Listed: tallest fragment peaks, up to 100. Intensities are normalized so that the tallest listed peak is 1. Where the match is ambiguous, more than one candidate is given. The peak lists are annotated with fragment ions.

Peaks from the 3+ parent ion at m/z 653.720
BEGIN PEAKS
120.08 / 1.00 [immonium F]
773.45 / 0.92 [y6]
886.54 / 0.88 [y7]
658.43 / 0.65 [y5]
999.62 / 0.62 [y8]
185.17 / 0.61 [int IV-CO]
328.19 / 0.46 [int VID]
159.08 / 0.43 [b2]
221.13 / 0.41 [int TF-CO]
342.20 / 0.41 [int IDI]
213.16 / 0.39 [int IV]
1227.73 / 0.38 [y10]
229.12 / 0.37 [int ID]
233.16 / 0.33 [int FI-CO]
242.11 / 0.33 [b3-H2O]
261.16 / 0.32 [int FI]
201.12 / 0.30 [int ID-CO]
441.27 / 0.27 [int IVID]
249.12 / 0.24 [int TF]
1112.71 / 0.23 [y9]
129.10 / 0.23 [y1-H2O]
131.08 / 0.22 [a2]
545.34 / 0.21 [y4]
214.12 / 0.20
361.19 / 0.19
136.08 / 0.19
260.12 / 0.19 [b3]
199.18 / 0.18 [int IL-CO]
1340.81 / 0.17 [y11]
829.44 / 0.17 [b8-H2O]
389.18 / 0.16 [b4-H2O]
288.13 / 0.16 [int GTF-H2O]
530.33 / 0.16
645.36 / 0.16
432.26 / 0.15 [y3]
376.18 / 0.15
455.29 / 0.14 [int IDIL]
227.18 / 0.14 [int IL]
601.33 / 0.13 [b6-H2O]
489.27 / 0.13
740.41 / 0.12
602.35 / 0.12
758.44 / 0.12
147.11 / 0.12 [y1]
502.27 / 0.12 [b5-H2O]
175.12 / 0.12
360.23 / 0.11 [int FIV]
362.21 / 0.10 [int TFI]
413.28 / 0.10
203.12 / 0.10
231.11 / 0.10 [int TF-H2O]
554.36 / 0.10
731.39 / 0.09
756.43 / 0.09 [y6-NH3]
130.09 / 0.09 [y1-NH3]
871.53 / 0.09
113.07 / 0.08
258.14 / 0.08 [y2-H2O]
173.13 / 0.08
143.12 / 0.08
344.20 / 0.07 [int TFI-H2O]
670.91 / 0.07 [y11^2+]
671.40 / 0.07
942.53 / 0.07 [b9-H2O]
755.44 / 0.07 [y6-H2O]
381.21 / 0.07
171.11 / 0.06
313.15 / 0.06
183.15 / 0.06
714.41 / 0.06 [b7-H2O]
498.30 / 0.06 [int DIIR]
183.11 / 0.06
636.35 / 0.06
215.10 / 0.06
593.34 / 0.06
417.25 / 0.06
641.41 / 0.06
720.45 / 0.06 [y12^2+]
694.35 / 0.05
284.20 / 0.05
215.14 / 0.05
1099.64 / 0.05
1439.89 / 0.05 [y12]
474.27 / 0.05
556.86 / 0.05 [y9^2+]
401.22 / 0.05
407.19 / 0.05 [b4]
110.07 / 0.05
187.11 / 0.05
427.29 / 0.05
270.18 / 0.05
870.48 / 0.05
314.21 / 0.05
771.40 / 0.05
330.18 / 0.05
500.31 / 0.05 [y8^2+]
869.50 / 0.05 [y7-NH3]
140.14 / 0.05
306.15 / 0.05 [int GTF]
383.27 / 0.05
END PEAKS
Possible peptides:
#1 TGTFIVIDILIDIIREK, 99%
Monoisotopic mass: 1958.1452 Da
Intensity explained: 78%
Backbone bonds with an ion: 14 of 16
From protein: Tyrosine-protein phosphatase non-receptor type 11 (PTPN11, Q06124)
Location: 466-482
Organism: Homo sapiens

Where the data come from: The material is from Homo sapiens. Cells stimulated with interleukin 1-beta, fractionated into cytoplasmic protein fraction, digested for bottom-up proteomics; data-dependent acquisition on a Q Exactive orbitrap, MaxQuant label-free quantification. Conditions of this sample: material: primary fibroblasts; treatment: interleukin 1-beta; extract: cytoplasmic fraction; method: Q Exactive, data-dependent, label-free. Protein cleavage by trypsin. Fragmented using HCD.